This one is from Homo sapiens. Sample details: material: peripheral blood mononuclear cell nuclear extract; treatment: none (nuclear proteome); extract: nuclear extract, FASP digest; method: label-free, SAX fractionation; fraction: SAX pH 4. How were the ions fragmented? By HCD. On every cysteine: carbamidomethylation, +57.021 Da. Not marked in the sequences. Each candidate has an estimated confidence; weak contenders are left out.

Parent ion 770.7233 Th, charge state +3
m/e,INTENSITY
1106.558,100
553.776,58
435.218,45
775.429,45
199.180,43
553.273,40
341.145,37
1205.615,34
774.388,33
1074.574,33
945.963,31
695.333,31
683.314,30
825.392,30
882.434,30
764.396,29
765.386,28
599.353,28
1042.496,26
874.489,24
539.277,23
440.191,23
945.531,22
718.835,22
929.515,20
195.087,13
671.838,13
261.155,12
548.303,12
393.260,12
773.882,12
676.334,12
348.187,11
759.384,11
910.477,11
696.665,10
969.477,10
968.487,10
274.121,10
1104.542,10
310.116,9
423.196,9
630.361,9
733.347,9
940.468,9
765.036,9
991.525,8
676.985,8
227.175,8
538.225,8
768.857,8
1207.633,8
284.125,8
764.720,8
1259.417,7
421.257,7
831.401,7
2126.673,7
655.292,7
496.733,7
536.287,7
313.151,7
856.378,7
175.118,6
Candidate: LLGHDIDFGHMEAVNLLSSNK (99%)
Modifications: none
Chemical formula: C101H160N28O32S
Calculated monoisotopic mass: 2309.1474 Da
Mass error: +0.3 ppm
Bond coverage: 16 of 20
Source protein: AP-2 complex subunit alpha-1 (AP2A1, O95782)
Position in protein: 67-87
Protein's organism: Homo sapiens
Observed mass: 2309.148 Da
Identified fragments: y2 261.155; y3 348.187; y4 435.218; y5 548.303; y7 775.429; y8 874.489; y9 945.531; y10 1074.574; y11 1205.615; y12++ 671.838; y14++ 773.882; y15++ 831.401; y19++ 1042.496; y19+++ 695.333; b2 227.175; b4 421.257; b5 536.287; b7 764.396; b9 968.487; b10++ 553.273; b12++ 683.314; b13++ 718.835; b15++ 825.392; a2 199.180; a4 393.260; parent-H2O+++ 764.720; parent-NH3+++ 765.036; internal GH 195.087; internal GHD 310.116; internal LGHD 423.196